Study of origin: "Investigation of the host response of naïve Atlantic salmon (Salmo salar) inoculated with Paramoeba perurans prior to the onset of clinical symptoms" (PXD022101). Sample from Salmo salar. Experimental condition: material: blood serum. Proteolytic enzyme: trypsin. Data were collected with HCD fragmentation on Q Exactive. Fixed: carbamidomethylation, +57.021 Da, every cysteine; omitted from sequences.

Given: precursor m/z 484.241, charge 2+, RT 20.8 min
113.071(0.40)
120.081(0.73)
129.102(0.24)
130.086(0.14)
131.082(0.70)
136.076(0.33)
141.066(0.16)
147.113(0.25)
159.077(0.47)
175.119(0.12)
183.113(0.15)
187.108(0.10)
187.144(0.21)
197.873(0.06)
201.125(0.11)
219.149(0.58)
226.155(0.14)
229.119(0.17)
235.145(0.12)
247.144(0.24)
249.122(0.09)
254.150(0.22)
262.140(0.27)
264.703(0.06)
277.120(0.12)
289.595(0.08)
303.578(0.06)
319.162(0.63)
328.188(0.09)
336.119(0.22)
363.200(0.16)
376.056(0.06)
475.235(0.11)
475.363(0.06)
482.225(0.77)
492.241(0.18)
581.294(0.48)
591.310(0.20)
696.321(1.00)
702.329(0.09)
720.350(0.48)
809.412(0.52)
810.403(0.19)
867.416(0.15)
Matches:
1. GTLDVYGDK, secure
Matched intensity: 59% | From protein: ferroxidase (cp, A0A1S3KL83) | Taxon: Salmo salar | Neutral mass: 966.467 Da
Assigned peaks: y1-18 129.10, y1-17 130.09, a2 131.08, imm. Y 136.08, b2-18 141.07, y1 147.11, b2 159.08, internal LD-28 201.13, internal LD 229.12, b3-18 254.15, y2 262.14, y3 319.16, internal LDV 328.19, internal YGD 336.12, p-18^2+ 475.24, y4 482.23, y5 581.29, y6 696.32, y7 809.41